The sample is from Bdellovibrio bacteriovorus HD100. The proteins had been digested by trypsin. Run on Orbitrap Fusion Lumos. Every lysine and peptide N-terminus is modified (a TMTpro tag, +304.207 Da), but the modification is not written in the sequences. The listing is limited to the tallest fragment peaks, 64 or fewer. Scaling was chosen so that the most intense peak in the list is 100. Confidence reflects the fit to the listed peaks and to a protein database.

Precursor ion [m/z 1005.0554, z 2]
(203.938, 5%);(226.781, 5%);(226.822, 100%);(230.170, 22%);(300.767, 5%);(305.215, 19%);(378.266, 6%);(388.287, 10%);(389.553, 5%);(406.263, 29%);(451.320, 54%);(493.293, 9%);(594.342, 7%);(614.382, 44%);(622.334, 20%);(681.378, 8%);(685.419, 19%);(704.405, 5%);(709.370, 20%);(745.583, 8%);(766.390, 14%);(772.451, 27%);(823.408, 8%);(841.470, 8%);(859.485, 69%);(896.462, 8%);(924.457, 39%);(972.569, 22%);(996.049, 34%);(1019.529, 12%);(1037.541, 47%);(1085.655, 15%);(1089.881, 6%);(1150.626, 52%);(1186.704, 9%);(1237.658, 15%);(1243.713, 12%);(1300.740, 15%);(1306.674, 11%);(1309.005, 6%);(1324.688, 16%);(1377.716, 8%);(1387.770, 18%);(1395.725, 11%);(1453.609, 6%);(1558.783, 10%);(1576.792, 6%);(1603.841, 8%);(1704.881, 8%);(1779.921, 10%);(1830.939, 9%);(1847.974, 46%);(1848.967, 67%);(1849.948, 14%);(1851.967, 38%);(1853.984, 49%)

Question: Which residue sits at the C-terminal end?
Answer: Lysine (K)

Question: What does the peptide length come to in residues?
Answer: Number of residues: 14.

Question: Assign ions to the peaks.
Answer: {"451.32": "y(1)", "614.38": "y(2)", "685.42": "y(3)", "772.45": "y(4)", "859.49": "y(5)", "972.57": "y(6)", "1085.66": "y(7)", "1186.70": "y(8)", "1243.71": "y(9)", "1300.74": "y(10)", "1387.77": "y(11)", "1603.84": "y(13)", "406.26": "b(1)", "493.29": "b(2)", "622.33": "b(3)", "709.37": "b(4)", "766.39": "b(5)", "823.41": "b(6)", "924.46": "b(7)", "1037.54": "b(8)", "1150.63": "b(9)", "1237.66": "b(10)", "1324.69": "b(11)", "1395.73": "b(12)", "1558.78": "b(13)", "841.47": "y(5)-H2O", "1019.53": "b(8)-H2O", "1306.67": "b(11)-H2O", "1377.72": "b(12)-H2O", "378.27": "a(1)", "594.34": "a(3)", "896.46": "a(7)", "996.05": "precursor-H2O++", "305.22": "intact tag"}

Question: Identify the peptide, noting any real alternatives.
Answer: TSESGGTLISSAYK
Est. probability: 0.99

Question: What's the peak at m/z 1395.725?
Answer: The ion observed at m/z 1395.725 is b(12). It represents the first 12 residues (TSESGGTLISSA), charge 1+.

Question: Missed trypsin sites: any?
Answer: There are none.